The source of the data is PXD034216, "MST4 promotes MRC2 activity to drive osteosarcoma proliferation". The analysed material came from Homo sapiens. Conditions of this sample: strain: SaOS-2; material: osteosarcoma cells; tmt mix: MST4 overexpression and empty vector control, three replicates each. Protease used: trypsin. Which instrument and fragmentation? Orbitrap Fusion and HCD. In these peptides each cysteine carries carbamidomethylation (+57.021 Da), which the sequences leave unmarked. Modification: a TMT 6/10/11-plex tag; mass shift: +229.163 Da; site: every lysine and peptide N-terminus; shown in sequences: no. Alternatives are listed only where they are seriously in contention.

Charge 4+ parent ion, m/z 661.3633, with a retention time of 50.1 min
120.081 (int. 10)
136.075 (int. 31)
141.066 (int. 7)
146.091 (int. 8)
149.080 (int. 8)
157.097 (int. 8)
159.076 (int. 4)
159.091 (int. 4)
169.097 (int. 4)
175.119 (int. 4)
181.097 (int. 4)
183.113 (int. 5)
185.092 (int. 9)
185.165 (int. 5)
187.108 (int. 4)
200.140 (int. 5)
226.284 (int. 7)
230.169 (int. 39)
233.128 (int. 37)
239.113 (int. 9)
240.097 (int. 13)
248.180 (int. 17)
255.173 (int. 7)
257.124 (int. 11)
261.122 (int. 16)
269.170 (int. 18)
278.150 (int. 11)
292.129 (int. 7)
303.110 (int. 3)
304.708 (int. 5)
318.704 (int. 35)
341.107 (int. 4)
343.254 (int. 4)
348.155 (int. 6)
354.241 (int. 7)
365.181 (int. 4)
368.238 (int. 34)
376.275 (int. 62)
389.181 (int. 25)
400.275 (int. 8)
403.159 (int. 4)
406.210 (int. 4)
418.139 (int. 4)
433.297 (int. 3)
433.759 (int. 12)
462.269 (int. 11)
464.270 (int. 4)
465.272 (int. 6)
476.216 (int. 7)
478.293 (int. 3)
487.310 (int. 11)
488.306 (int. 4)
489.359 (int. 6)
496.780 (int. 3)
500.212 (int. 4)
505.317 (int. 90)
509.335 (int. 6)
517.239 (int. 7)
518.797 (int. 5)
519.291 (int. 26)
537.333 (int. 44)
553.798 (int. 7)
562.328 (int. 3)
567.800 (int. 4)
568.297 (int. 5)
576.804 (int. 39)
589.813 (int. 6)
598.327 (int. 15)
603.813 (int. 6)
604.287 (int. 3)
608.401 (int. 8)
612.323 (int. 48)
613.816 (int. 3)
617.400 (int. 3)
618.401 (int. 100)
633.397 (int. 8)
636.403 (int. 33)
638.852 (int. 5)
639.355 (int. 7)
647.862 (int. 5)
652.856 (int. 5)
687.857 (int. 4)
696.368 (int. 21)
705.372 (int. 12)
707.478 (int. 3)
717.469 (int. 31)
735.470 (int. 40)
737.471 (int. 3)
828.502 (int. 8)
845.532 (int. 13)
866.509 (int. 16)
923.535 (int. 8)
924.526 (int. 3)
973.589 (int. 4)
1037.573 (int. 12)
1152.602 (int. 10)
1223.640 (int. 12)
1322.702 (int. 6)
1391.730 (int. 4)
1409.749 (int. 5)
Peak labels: y1 +K 376.275; y2 +E 505.317; y3 +I 618.401; y4 +V 717.469; y5 +Q 845.532; y6 +Q 973.589; b1 +L 343.254; b2 +G 400.275; b3 +H 537.333; b3(2+) 269.170; b4 +V 636.403; b4(2+) 318.704; b5 +V 735.470; b5(2+) 368.238; b6 +M 866.509; b6(2+) 433.759; b7 +G 923.535; b7(2+) 462.269; b8 +N 1037.573; b8(2+) 519.291; b9 +N[+0.9840] 1152.602; b9(2+) 576.804; b10 +A 1223.640; b10(2+) 612.323; b11 +V 1322.702; b12 +S 1409.749; b12(2+) 705.372; y2-18 487.310; y5-17 828.502; y6-18(2+) 478.293; b9-18(2+) 567.800; b10-17(2+) 603.813; b11-18(2+) 652.856; b12-18 1391.730; b12-18(2+) 696.368; a3 509.335; a5 707.478; int(SP-28) 157.097; int(VS-18) 169.097; int(SP) 185.092; int(VS) 187.108; int(PY-28) 233.128; int(QQ) 257.124; int(PY) 261.122; int(YQ) 292.129; int(MGN) 303.110; int(SPY) 348.155; int(PYQ) 389.181; int(MGNN[+0.9840]) 418.139; int(SPYQ) 476.216; int(PYQQ) 517.239; Y immonium 136.075; tag ion 230.169; b9-18(2+)+i 568.297
Candidate peptides: {"LGHVVMGNN[+0.9840]AVSPYQQVIEK": "99%"}
Calculated mass: 2641.4304 Da
Intensity explained: 79%
Backbone bonds with an ion: 18 of 19
Species: Homo sapiens
Precursor neutral mass: 2641.424 Da
Order not shown by the fragments: P13-Y14